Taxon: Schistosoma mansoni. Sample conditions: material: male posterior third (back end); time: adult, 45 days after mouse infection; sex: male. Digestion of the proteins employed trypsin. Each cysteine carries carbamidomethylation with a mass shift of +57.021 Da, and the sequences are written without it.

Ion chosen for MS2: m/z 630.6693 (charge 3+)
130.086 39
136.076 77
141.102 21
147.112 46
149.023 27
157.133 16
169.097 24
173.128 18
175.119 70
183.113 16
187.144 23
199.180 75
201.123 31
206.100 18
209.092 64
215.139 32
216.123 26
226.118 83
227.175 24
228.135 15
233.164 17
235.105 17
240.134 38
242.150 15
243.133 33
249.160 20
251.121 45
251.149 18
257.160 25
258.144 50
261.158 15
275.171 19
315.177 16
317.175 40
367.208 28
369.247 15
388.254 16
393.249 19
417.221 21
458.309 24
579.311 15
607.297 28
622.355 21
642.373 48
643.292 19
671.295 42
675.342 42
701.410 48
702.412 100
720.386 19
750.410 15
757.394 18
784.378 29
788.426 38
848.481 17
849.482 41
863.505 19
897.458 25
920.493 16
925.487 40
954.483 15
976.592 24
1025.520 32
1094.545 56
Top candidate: DKPAAM[Oxidation]FHLIQSFLQK (fairly confident)
Elemental formula: C87H136N22O23S | Precursor error: -0.5 ppm | Bond coverage: 7 of 15 | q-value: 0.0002 | Species: Schistosoma mansoni | Neutral mass: 1888.986 Da
Peak identities: y1-NH3 at 130.086 | y1 at 147.112 | b2-H2O at 226.118 | y2-H2O at 257.160 | y2-NH3 at 258.144 | y2 at 275.171 | y3 at 388.254 | y5 at 622.355 | y6 at 750.410 | y7 at 863.505 | y8 at 976.592